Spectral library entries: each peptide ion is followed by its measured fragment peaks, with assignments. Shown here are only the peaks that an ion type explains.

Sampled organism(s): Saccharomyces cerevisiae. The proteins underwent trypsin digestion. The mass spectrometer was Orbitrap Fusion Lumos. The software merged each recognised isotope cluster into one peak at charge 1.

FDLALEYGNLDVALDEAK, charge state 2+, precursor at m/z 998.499
185.128 13 <int. LA>
201.123 6 <y2-NH3>
218.150 9 <y2>
229.118 6 <int. DL>
235.108 7 <a2>
243.134 9 <int. LE>
263.103 28 <b2>
300.155 22 <int. DLA>
314.170 11 <int. ALE>
329.181 9 <y3-H2O>
347.191 14 <y3>
376.187 51 <b3>
413.240 10 <int. DLAL>
419.227 9 <a4>
429.199 6 <int. ALDE>
447.224 32 <b4>
462.220 20 <y4>
532.313 7 <a5>
560.309 7 <b5>
575.304 19 <y5>
646.341 39 <y6>
689.351 7 <b6>
745.410 25 <y7>
860.437 29 <y8>
973.520 21 <y9>
1087.564 20 <y10>
1144.585 88 <y11>
1307.649 100 <y12>
1418.680 16 <y13-H2O>
1419.664 5 <y13-NH3>
1436.692 68 <y13>
1549.776 43 <y14>
1620.811 13 <y15>
Reliability: 99%

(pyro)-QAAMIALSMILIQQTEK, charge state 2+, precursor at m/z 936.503
377.204 13 <y3>
385.155 86 <b4>
470.244 29 <a5>
487.251 8 <y4-H2O>
498.239 86 <b5>
505.263 14 <y4>
569.276 81 <b6>
615.309 7 <y5-H2O>
616.296 9 <y5-NH3>
633.320 24 <y5>
682.362 34 <b7>
746.406 28 <y6>
751.384 21 <b8-H2O>
859.489 40 <y7>
882.420 28 <b9-H2O>
972.573 19 <y8>
973.576 21 <y8+i>
1013.516 7 <b10>
1103.617 19 <y9>
1190.646 100 <y10>
1303.729 52 <y11>
1374.767 72 <y12>
Reliability: 99%